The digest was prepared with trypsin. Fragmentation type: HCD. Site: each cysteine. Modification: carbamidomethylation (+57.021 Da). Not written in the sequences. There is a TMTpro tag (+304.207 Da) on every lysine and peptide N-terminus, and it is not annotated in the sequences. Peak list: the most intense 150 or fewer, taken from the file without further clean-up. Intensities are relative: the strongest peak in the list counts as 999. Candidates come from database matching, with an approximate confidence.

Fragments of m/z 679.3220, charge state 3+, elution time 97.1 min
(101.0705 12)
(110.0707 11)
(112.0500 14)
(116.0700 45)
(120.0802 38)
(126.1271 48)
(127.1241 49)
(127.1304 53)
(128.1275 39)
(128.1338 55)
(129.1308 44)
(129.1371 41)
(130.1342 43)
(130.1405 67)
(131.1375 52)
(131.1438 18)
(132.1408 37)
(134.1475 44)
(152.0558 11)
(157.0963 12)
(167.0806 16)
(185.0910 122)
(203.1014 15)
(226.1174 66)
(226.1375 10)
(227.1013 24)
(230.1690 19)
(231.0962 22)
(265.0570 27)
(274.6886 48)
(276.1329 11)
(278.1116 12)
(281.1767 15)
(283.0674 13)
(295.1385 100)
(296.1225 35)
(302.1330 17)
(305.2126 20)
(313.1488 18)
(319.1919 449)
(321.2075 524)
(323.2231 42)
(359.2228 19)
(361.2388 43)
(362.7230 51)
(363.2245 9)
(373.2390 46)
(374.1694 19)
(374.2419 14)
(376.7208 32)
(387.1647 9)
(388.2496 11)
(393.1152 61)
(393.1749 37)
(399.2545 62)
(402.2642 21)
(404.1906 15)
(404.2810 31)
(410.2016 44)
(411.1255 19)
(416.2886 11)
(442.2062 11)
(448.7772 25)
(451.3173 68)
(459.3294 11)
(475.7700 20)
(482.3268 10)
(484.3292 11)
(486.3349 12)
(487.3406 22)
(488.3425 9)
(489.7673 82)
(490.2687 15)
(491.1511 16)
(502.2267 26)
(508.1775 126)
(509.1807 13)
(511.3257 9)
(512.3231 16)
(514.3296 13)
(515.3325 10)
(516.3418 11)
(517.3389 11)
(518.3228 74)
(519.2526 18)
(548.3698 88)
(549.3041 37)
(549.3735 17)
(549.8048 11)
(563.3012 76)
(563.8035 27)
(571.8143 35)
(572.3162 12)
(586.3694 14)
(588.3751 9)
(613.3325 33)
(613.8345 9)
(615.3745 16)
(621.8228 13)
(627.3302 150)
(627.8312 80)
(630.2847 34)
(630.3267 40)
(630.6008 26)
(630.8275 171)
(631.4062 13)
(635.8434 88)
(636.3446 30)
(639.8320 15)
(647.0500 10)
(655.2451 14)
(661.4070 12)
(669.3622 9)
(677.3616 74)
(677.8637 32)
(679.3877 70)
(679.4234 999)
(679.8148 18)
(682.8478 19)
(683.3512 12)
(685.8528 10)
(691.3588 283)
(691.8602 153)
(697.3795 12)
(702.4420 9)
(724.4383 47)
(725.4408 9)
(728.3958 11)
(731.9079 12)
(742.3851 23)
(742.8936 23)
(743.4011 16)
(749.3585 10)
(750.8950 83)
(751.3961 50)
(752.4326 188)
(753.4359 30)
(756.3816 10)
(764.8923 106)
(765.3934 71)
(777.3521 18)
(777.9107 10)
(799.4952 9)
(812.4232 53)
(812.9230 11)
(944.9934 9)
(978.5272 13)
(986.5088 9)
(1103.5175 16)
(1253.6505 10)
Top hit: VNPHPEFQQFPQS(ph)P
Confidence: 95%
PTMs: phosphorylation on S13
Theoretical neutral mass: 2034.9525 Da
Bonds covered: 12 of 13
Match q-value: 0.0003
Observed mass: 2034.944 Da
Peak annotations: 116.0700 y1, 283.0674 y2, 411.1255 y3, 508.1775 y4, 655.2451 y5, 404.2810 b1, 518.3228 b2, 615.3745 b3, 752.4326 b4, 376.7208 b4^2, 978.5272 b6, 489.7673 b6^2, 563.3012 b7^2, 1253.6505 b8, 627.3302 b8^2, 691.3588 b9^2, 764.8923 b10^2, 185.0910 y2-H3PO4, 265.0570 y2-H2O, 313.1488 y3-H3PO4, 393.1152 y3-H2O, 410.2016 y4-H3PO4, 491.1511 y4-NH3, 682.8478 b9-NH3^2, 756.3816 b10-NH3^2, 724.4383 a4, 374.1694 int PEF, 404.1906 int FQQ, 502.2267 int PEFQ, 630.2847 int PEFQQ, 777.3521 int PEFQQF, 101.0705 imm(Q), 110.0707 imm(H), 120.0802 imm(F), 305.2126 whole tag, 126.1271 reporter ion, 127.1241 reporter ion, 127.1304 reporter ion, 128.1275 reporter ion, 128.1338 reporter ion, 129.1308 reporter ion, 129.1371 reporter ion, 130.1342 reporter ion, 130.1405 reporter ion, 131.1375 reporter ion, 131.1438 reporter ion, 132.1408 reporter ion, 134.1475 reporter ion, 490.2687 b6^2+i, 509.1807 y4+i, 563.8035 b7^2+i, 627.8312 b8^2+i, 683.3512 b9-NH3^2+i, 691.8602 b9^2+i, 725.4408 a4+i, 753.4359 b4+i, 765.3934 b10^2+i